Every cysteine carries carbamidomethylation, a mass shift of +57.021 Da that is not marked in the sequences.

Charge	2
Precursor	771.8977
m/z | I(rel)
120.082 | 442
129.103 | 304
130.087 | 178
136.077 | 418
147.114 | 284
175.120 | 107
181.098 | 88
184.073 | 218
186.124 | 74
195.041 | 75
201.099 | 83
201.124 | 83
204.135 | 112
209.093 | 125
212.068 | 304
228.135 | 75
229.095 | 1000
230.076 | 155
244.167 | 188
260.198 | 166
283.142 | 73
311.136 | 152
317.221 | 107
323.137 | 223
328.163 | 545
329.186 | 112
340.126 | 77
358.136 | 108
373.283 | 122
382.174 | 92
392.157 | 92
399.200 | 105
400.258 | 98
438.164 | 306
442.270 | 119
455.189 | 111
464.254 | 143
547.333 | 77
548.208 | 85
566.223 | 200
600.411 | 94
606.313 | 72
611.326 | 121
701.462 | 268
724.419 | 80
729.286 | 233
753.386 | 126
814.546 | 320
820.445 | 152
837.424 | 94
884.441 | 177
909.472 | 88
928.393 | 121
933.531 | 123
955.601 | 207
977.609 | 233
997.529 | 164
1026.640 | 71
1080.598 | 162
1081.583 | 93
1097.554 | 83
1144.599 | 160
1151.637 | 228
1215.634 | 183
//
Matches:
- NNVAFLCLFM[+15.9949]LGK (prob. 0.99)
Mods: oxidation on M10 | Chemical formula: C70H111N17O18S2 | Precursor error: +4.8 ppm | Intensity explained: 50% | Backbone bonds with an ion: 11 of 12 | Stretches of unproven order: none
Peak assignments: imm F at 120.082 | y1-H2O at 129.103 | y1-NH3 at 130.087 | y1 at 147.114 | y2-H2O at 186.124 | a2 at 201.099 | y2 at 204.135 | b2-NH3 at 212.068 | b2 at 229.095 | b3-NH3 at 311.136 | y3 at 317.221 | b3 at 328.163 | b4-NH3 at 382.174 | b4 at 399.200 | y4-CH4SO at 400.258 | y4 at 464.254 | y5 at 611.326 | y6 at 724.419 | y7-CH4SO at 820.445 | y7 at 884.441 | y8-CH4SO at 933.531 | y8 at 997.529 | y9-CH4SO at 1080.598 | y9 at 1144.599 | y10-CH4SO at 1151.637 | y10 at 1215.634

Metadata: Sample source (organism): Arabidopsis thaliana. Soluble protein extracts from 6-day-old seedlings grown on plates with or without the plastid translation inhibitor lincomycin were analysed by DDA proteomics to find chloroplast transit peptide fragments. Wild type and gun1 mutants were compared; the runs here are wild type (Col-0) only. enzyme=trypsin. Spectrometer: Q Exactive.